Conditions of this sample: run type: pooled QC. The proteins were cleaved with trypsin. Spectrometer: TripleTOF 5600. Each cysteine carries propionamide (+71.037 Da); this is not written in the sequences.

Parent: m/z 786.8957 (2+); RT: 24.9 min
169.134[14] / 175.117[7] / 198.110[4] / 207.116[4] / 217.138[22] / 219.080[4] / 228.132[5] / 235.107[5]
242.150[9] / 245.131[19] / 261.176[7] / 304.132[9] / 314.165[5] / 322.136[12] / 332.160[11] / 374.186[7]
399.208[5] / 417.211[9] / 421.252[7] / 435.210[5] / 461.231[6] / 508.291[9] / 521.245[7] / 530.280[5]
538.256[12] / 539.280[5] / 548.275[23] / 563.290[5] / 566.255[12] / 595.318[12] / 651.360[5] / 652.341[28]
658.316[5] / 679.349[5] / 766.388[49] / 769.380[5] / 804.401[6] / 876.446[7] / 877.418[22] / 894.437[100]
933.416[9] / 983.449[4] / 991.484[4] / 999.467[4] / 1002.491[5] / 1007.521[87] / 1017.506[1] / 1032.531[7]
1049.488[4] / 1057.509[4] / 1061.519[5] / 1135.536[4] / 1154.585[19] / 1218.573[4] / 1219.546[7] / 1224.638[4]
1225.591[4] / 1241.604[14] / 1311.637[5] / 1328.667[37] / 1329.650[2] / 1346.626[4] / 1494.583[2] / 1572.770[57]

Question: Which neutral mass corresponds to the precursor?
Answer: 1571.777 Da; that is (m/z − 1.00728) times 2.

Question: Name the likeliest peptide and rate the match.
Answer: LMSSFIQNGSSFVR
P(correct): 99%

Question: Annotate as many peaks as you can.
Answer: {"y1": 175.117, "a2": 217.138, "int(MS)": 219.080, "int(SF)": 235.107, "int(IQ)": 242.150, "b2": 245.131, "int(SSF)": 322.136, "b3": 332.160, "y3": 421.252, "y4": 508.291, "b5": 566.255, "y5": 595.318, "y6": 652.341, "b6": 679.349, "y7": 766.388, "y8-H2O": 876.446, "y8-NH3": 877.418, "y8": 894.437, "y9": 1007.521, "y10": 1154.585, "y11": 1241.604, "y12-NH3": 1311.637, "y12": 1328.667, "parent": 1572.770}

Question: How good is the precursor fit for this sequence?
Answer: A theoretical m/z of 786.8956 puts the error at +0.1 ppm.

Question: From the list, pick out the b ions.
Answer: b2, b3, b5 and b6.

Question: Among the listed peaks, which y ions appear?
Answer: y1, y3, y4, y5, y6, y7, y8, y9, y10, y11 and y12.

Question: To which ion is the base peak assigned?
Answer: mz=894.437; ion=y8; description=the last 8 residues (QNGSSFVR), charge 1+